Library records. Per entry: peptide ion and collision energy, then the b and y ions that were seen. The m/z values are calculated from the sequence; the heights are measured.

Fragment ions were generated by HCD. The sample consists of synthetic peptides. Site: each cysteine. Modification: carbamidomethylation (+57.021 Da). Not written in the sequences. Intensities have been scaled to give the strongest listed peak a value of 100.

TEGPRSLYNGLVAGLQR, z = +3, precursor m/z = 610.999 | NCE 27
175.1190,4 "y1";
231.0975,9 "b2";
272.6637,2 "y5++";
288.1190,1 "b3";
303.1775,3 "y2";
322.1979,7 "y6++";
371.1981,1 "b7++";
378.7400,1 "y7++";
416.2616,4 "y3";
452.7298,1 "b8++";
473.2831,53 "y4";
509.7513,3 "b9++";
538.2620,33 "b10++";
541.2729,1 "b5";
544.3202,100 "y5";
594.8040,16 "b11++";
628.3049,1 "b6";
643.3886,79 "y6";
644.3383,4 "b12++";
679.8568,1 "b13++";
708.3675,1 "b14++";
741.3890,6 "b7";
756.4727,6 "y7";
772.4388,1 "y14++";
800.9495,13 "y15++";
813.4941,8 "y8";
865.4708,1 "y16++";
904.4523,7 "b8";
927.5370,3 "y9";
1018.4952,3 "b9";
1075.5167,27 "b10";
1090.6003,1 "y10";
1188.6007,17 "b11";
1287.6692,1 "b12"

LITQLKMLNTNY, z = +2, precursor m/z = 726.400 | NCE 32
182.0812,32 "y1";
227.1754,100 "b2";
296.1241,38 "y2";
328.2231,21 "b3";
397.1718,8 "y3";
456.2816,28 "b4";
471.2963,11 "b8++";
569.3657,24 "b5";
697.4607,8 "b6";
828.5012,41 "b7";
883.4342,31 "y7";
941.5853,35 "b8";
996.5182,32 "y8";
1055.6282,20 "b9";
1124.5769,10 "y9";
1156.6758,10 "b10";
1225.6245,41 "y10";
1270.7188,9 "b11"

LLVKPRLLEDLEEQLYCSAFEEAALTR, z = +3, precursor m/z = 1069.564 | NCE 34
175.1190,24 "y1";
227.1754,100 "b2";
276.1666,17 "y2";
326.2438,14 "b3";
389.2507,20 "y3";
454.3388,3 "b4";
460.2878,19 "y4";
531.3250,39 "y5";
531.8553,4 "b9++";
589.3688,29 "b10++";
627.7928,2 "y11++";
645.9108,10 "b11++";
660.3675,38 "y6";
707.4927,4 "b6";
710.4321,24 "b12++";
774.9534,31 "b13++";
789.4101,41 "y7";
820.5767,2 "b7";
838.9827,48 "b14++";
895.5247,10 "b15++";
933.6608,5 "b8";
936.4785,61 "y8";
977.0564,3 "b16++";
1007.5156,43 "y9";
1062.7034,6 "b9";
1094.5476,74 "y10";
1177.7303,22 "b10";
1254.5784,89 "y11";
1290.8143,9 "b11";
1417.6416,70 "y12";
1530.7257,19 "y13";
1548.8995,17 "b13";
1658.7843,5 "y14";
1676.9581,7 "b14"

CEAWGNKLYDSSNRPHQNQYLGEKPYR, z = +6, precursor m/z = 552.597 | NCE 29
175.1190,17 "y1";
218.1212,23 "y3++";
282.1686,8 "y4++";
290.0805,46 "b2";
338.1823,11 "y2";
361.1176,40 "b3";
375.2007,23 "y6++";
385.2049,2 "y9+++";
431.7427,31 "y7++";
435.2350,100 "y3";
465.9054,10 "y11+++";
480.2238,8 "b8++";
513.2744,27 "y8++";
561.2511,6 "b14+++";
561.7555,5 "b9++";
563.3300,9 "y4";
577.3036,12 "y9++";
604.2184,4 "b5";
619.2690,8 "b10++";
633.9906,9 "y15+++";
634.3251,38 "y10++";
639.2883,13 "b16+++";
663.0013,9 "y16+++";
698.3544,15 "y11++";
719.9888,6 "b18+++";
730.3542,43 "y18+++";
749.3940,23 "y6";
762.6750,10 "b19+++";
784.7087,20 "y19+++";
817.0295,7 "b20+++";
822.4034,7 "y20+++";
862.4781,9 "y7"